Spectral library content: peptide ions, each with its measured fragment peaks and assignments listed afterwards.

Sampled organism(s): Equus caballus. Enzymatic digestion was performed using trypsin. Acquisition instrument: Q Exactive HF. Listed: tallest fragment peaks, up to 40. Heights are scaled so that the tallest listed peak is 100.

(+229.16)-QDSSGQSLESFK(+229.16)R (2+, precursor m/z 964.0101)
156.123 7
158.136 10
173.149 8
175.119 38 y1
176.160 11
230.170 72 tag ion
330.233 23 a1
358.228 38 b1
473.255 77 b2
532.376 7 y2
560.287 14 b3
647.318 11 b4
704.341 9 b5
727.893 34 y11^2
749.449 8 y4-NH3
766.477 35 y4
832.399 12 b6
876.960 9 b12^2
885.455 11
885.965 26
919.431 7 b7
934.002 23
946.998 10
949.514 8
955.012 31 precursor-H2O^2
955.507 100 precursor-NH3^2
1008.605 7 y6
1095.636 11 y7
1161.559 16 b9
1280.719 12 y9
1367.754 10 y10
1437.756 9 y11-NH3
1454.780 46 y11
1552.782 8 y12-NH3
1569.807 24 y12
1697.865 12
1751.882 16
1752.883 28
1768.903 27
1769.902 88
Estimated confidence: very high, 99%

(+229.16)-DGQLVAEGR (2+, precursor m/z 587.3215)
110.072 20
112.087 17 immonium R-NH3
115.087 11
116.071 15
158.092 26 y1-NH3
172.108 8
173.092 8
175.119 66 y1
198.076 12
212.931 15
212.940 63
215.114 20 y2-NH3
230.170 56 tag ion
232.140 100 y2
235.119 10
248.180 13
273.213 10
283.139 8
322.183 12
335.135 8
345.197 46 b1
371.718 11
376.275 17
402.218 10 b2
415.194 9 y4-NH3
432.220 14 y4
530.277 64 b3
578.320 11 precursor-H2O^2
615.365 17 a4
643.362 71 b4
714.436 16 a5
742.429 57 b5
813.467 35 b6
829.453 81 y8
942.509 24 b7
944.478 16
1001.502 8
1015.519 39
1016.514 46
1018.528 37
Estimated confidence: very high, 99%

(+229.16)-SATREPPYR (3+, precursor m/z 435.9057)
110.072 76
112.087 26 immonium R-NH3
114.128 13
115.087 27
116.071 20
136.076 23 immonium Y
154.086 8
158.092 25 y1-NH3
173.129 10
175.119 100 y1
176.160 8
188.160 10
213.076 12
230.170 99 tag ion
248.181 85
266.648 11 y4^2
317.202 19 b1
321.156 8 y2-NH3
321.242 10
323.198 29 b4^2
338.182 11 y2
360.244 8 a2
373.721 34
376.275 17
387.719 45 b5^2
388.239 39 b2
418.208 14 y3-NH3
431.282 8
459.276 18
489.287 15 b3
506.314 13
515.262 11 y4-NH3
532.288 83 y4
552.306 14
574.296 8
574.795 13
575.297 17
628.362 18 b4-NH3
661.331 10 y5
757.403 11 b5-NH3
Estimated confidence: very high, 99%

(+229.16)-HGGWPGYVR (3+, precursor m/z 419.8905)
110.072 21 immonium H
132.081 12
136.076 14 immonium Y
155.081 15 int PG
158.092 9 y1-NH3
159.092 100 immonium W
170.060 7
170.121 9
173.150 4
175.119 36 y1
176.160 7
184.118 20 b1^2
187.087 9
198.631 8
212.629 14 b2^2
221.092 7 int GY
230.170 55 tag ion
235.144 5
241.140 9 b3^2
248.181 18
257.161 10 y2-NH3
274.187 5 y2
296.166 15 y5^2
311.176 11
318.145 15 int PGY
320.182 11
339.234 8 a1
367.229 16 b1
377.260 5
389.218 5
391.258 5
424.250 18 b2
437.250 9 y3
453.277 11 a3
481.272 60 b3
494.272 56 y4
574.298 6 y5-NH3
591.324 55 y5
639.356 20 a4
667.351 5 b4
Estimated confidence: very high, 99%

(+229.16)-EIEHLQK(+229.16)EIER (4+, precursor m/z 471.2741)
110.072 100 immonium H
112.087 3 immonium R-NH3
158.092 3 y1-NH3
175.119 25 y1
213.002 7
221.103 2
223.155 5 int HL-CO
230.170 16 tag ion
249.098 2
251.150 3 int HL
331.218 5 a1
346.699 4
355.705 5
359.212 22 b1
369.703 25 b4^2
417.245 5 y3
427.922 3 y8^3
444.302 5 a2
452.277 12 y5^2
487.308 2 int K(+229.16)E
489.620 3
507.301 5 y6-H2O^2
507.793 10 y6-NH3^2
516.306 33 y6^2
546.288 7 y4
572.848 45 y7^2
576.327 2
600.337 3
601.339 73 b3
615.367 3 int QK(+229.16)E
641.378 7 y8^2
705.899 3 y9^2
710.403 4 a4
728.451 2 int LQK(+229.16)E
738.397 10 b4
856.457 3
873.479 3
876.487 2
986.563 3
987.561 5
Estimated confidence: very high, 99%

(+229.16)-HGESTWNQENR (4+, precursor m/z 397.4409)
110.072 100 immonium H
112.087 6 immonium R-NH3
115.087 4
116.071 4
132.081 3
146.060 7
158.092 6 y1-NH3
159.092 24 immonium W
167.093 4
170.060 3
175.119 22 y1
195.088 11
213.087 4
230.170 9 tag ion
248.181 56
255.108 8
264.630 4 y4-H2O^2
272.135 14 y2-NH3
289.162 33 y2
300.490 11
306.120 4
320.666 9 b4^2
338.684 4
349.177 3
357.192 10
362.184 5 b5-H2O^2
371.190 12 b5^2
376.276 4
385.239 5
400.193 6 y3-H2O
418.204 14 y3
450.232 9
503.265 4
511.225 5
521.252 4 b7^2
529.236 12 y4-NH3
546.263 5 y4
576.318 5
576.767 3 b8-NH3^2
591.215 4
Estimated confidence: very high, 99%